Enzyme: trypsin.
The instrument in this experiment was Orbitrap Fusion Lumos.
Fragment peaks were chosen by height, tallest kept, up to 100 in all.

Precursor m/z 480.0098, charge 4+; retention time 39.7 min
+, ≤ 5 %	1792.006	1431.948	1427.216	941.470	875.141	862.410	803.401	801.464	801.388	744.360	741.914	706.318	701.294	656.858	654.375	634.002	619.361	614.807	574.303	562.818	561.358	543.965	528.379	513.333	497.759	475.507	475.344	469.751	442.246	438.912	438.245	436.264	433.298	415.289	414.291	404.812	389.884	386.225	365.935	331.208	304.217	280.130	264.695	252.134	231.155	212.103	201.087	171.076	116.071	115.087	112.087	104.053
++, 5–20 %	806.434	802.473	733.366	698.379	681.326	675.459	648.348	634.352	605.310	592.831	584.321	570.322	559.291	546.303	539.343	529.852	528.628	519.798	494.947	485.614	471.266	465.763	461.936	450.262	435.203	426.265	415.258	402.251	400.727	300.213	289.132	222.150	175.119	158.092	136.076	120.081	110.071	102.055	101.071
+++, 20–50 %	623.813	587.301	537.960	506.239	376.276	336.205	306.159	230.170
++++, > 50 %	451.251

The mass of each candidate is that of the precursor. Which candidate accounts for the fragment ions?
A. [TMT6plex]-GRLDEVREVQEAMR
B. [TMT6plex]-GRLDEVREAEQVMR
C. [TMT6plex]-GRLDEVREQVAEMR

Answer: C
Number of matched b and y ions: 16 for A, 14 for B and 22 for C.

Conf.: high
Ions assigned: {"175.119": "y1", "306.159": "y2", "435.203": "y3", "506.239": "y4", "605.310": "y5", "733.366": "y6", "862.410": "y7", "559.291": "y9 2+", "623.813": "y10 2+", "681.326": "y11 2+", "222.150": "b2 2+", "336.205": "b4 2+", "400.727": "b5 2+", "450.262": "b6 2+", "592.831": "b8 2+", "656.858": "b9 2+", "438.245": "b9 3+", "471.266": "b10 3+", "741.914": "b11 2+", "494.947": "b11 3+", "806.434": "b12 2+", "537.960": "b12 3+", "158.092": "y1-NH3", "289.132": "y2-NH3", "587.301": "y5-H2O", "614.807": "y10-H2O 2+", "426.265": "b2-NH3", "654.375": "b4-NH3", "519.798": "b7-NH3 2+", "584.321": "b8-NH3 2+", "648.348": "b9-NH3 2+", "528.379": "a3", "475.507": "parent-H2O 4+", "201.087": "int AE", "101.071": "imm. Q", "102.055": "imm. E", "104.053": "imm. M", "112.087": "imm. R-NH3", "230.170": "tag ion"}